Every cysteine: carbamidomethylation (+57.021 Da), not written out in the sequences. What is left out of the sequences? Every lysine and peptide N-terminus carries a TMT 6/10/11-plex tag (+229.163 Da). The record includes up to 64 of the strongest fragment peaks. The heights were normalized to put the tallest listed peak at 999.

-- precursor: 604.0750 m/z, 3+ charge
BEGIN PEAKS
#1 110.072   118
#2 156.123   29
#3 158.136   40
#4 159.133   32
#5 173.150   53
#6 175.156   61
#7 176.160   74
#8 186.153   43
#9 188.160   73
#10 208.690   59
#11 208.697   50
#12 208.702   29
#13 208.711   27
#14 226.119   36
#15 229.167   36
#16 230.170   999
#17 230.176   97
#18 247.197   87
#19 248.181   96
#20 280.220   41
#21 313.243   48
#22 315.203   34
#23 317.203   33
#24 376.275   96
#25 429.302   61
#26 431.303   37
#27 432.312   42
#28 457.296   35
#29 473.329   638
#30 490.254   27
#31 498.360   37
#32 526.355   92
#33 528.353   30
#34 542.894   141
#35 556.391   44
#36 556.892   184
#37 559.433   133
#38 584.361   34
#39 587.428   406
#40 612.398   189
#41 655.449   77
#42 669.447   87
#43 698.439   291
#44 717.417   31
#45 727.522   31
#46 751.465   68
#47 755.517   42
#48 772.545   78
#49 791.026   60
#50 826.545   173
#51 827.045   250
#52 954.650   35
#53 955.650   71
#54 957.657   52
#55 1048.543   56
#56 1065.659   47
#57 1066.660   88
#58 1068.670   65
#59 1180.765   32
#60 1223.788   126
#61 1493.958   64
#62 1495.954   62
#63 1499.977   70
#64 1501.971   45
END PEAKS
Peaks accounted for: 230.170 is whole tag | 376.275 is y1 | 473.329 is y2 | 526.355 is PAK internal | 528.353 is y5 2+ | 556.892 is b4 2+ | 559.433 is a1 | 584.361 is y3-NH3 | 587.428 is b1 | 612.398 is y7 2+ | 669.447 is b6 2+ | 698.439 is y4 | 727.522 is a3 | 751.465 is PAKPQ internal | 755.517 is b3 | 1223.788 is y7
Ranked matches:
1. KPAKPQPK | 0.99
Modifications: only the fixed ones
Molecular formula: C73[13C]16H152N16[15N]4O18
Calculated mass: 1809.2012 Da
Precursor mass error: +1.1 ppm
Backbone bonds with an ion: 5 of 7

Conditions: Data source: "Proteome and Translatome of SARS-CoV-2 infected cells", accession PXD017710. In terms of species, the sample is from Homo sapiens. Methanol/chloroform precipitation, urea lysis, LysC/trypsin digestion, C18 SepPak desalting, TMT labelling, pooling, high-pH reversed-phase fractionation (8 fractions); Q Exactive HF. Recorded for this sample: run type: fraction series; material: cells; fraction: 8. Digested with trypsin. Acquisition: HCD on Q Exactive HF.